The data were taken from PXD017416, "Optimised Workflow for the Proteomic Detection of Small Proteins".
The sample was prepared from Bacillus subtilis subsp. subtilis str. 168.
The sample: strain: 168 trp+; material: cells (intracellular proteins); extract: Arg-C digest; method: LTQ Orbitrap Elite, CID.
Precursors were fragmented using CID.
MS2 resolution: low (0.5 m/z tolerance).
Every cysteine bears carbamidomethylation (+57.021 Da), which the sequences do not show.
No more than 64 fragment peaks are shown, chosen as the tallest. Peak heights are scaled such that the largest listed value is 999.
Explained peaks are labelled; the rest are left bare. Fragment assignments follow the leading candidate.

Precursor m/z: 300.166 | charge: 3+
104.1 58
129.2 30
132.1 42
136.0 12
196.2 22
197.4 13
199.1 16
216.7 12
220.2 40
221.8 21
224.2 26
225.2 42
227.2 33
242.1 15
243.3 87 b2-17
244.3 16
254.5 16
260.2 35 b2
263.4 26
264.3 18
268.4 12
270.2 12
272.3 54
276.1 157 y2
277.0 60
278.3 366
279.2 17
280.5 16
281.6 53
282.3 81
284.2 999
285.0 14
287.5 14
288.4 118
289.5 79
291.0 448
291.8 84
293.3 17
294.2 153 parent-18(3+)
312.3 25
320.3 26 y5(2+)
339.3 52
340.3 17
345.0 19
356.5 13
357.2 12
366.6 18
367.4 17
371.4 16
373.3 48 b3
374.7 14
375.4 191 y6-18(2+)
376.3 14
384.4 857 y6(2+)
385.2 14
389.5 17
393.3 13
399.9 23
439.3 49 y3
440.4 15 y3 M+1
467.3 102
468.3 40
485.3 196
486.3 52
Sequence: MKLSYTR
Estimated confidence: 0.90
PTMs: none
Elemental formula: C39H67N11O11S
Bonds covered: 5 of 6
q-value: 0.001
From protein: Phosphoenolpyruvate carboxykinase (ATP) (pckA, P54418)
Position in protein: 439-445
Species: Bacillus subtilis
Neutral mass: 897.476 Da